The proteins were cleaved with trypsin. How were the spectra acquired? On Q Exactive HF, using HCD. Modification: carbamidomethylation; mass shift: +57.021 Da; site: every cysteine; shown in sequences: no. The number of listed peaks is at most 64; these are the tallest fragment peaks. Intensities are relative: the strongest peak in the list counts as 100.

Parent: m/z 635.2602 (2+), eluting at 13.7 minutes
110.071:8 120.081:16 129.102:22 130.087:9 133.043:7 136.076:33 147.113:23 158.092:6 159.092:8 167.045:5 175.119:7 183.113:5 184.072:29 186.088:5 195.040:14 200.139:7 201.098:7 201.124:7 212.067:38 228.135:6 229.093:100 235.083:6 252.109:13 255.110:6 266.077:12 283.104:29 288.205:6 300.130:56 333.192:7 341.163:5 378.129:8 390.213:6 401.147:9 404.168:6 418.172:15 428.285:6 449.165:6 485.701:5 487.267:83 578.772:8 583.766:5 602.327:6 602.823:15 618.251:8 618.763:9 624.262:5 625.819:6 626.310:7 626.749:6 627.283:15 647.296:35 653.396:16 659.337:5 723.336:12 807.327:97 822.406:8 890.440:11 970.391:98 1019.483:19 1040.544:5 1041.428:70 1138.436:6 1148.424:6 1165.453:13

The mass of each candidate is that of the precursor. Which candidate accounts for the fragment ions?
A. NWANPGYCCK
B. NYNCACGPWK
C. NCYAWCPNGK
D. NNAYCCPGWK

Candidate D.

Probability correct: 99%
Interpreted peaks: 129.10: y1-H2O, 130.09: y1-NH3, 133.04: immonium C(cam), 136.08: immonium Y, 147.11: y1, 158.09: internal NA-CO, 159.09: immonium W, 186.09: internal NA, 201.10: a2, 212.07: b2-NH3, 229.09: b2, 283.10: b3-NH3, 300.13: b3, 333.19: y2, 341.16: internal PGW, 390.21: y3, 404.17: y6^2, 485.70: y7^2, 487.27: y4, 626.75: precursor-NH3^2, 647.30: y5, 807.33: y6, 970.39: y7, 1041.43: y8, 1138.44: y9-NH3
Likely interfering peptide: FDDAVVQSDM[Oxidation]K, charge 2, m/z 635.79; its peaks: 378.13: b3, 449.17: b4, 624.26: y5, 723.34: y6, 822.41: y7